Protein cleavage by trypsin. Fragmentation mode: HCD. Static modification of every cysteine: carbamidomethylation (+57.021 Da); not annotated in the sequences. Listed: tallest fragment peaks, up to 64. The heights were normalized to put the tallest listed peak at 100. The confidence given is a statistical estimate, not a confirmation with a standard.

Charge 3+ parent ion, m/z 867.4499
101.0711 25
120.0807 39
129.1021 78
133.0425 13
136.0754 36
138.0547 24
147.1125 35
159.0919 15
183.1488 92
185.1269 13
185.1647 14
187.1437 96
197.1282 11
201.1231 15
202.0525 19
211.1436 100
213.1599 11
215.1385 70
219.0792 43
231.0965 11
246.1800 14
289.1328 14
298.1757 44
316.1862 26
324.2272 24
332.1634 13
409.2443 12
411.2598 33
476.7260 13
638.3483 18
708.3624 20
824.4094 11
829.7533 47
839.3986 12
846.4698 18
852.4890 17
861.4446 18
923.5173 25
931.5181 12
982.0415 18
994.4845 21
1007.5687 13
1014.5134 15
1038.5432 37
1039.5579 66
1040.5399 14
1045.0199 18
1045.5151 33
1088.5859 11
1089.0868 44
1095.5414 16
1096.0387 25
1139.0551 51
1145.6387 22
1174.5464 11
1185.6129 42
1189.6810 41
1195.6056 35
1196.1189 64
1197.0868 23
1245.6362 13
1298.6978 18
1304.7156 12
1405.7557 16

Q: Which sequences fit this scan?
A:
1. LPLSTTSNEACKLFDATLTQYVK, probability 99%

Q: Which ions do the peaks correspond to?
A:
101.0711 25 imm(Q)
120.0807 39 imm(F)
129.1021 78 y1-H2O
133.0425 13 imm(C(cam))
136.0754 36 imm(Y)
138.0547 24 ?
147.1125 35 y1
159.0919 15 ?
183.1488 92 a2
185.1269 13 ?
185.1647 14 ?
187.1437 96 internal TL-CO
197.1282 11 internal TL-H2O
201.1231 15 internal LS
202.0525 19 ?
211.1436 100 b2
213.1599 11 ?
215.1385 70 internal TL
219.0792 43 ?
231.0965 11 ?
246.1800 14 y2
289.1328 14 internal CK
298.1757 44 internal PLS
316.1862 26 internal TLT
324.2272 24 b3
332.1634 13 ?
409.2443 12 y3
411.2598 33 b4
476.7260 13 ?
638.3483 18 y5
708.3624 20 b13++
824.4094 11 ?
829.7533 47 y22+++
839.3986 12 ?
846.4698 18 ?
852.4890 17 y7
861.4446 18 parent-H2O+++
923.5173 25 y8
931.5181 12 ?
982.0415 18 ?
994.4845 21 y17++
1007.5687 13 ?
1014.5134 15 b10
1038.5432 37 y9
1039.5579 66 ?
1040.5399 14 ?
1045.0199 18 y18++
1045.5151 33 y18++ isotope
1088.5859 11 ?
1089.0868 44 ?
1095.5414 16 y19++
1096.0387 25 y19++ isotope
1139.0551 51 y20++
1145.6387 22 ?
1174.5464 11 b11
1185.6129 42 y10
1189.6810 41 ?
1195.6056 35 y21++
1196.1189 64 ?
1197.0868 23 ?
1245.6362 13 ?
1298.6978 18 y11
1304.7156 12 ?
1405.7557 16 ?